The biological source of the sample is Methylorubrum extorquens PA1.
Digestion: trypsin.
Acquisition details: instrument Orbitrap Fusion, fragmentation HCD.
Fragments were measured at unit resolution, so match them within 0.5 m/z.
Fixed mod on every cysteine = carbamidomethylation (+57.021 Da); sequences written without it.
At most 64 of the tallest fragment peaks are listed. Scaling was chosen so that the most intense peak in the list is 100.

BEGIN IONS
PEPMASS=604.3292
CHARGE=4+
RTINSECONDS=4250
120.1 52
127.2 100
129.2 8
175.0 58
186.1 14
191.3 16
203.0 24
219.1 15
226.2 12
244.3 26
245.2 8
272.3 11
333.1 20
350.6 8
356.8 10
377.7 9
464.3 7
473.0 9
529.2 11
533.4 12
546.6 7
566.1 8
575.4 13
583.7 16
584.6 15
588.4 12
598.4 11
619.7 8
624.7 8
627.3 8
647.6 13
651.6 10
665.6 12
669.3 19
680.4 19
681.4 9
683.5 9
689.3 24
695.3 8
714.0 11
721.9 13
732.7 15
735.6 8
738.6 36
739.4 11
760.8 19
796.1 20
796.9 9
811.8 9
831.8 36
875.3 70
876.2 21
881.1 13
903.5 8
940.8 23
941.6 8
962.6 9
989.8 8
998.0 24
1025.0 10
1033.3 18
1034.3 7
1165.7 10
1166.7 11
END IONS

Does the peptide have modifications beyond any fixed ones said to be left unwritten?
Nope.

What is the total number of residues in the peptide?
It has 22 residues.

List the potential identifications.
{"AMFANMSAALIKHEQIVTTLPK": 0.99}

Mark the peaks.
  120.1 imm F
  129.2 y1-H2O
  175.0 a2
  203.0 b2
  226.2 y2-H2O
  244.3 y2
  619.7 b17+++
  647.6 y11++
  665.6 y18+++
  689.3 y19+++
  760.8 y13++
  796.1 y14++
  831.8 y15++
  875.3 y16++
  940.8 y17++
  998.0 y18++
  1033.3 y19++
  1165.7 y10

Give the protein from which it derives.
Large ribosomal subunit protein bL17 (rplQ, A9W4R4), residues 19 to 40.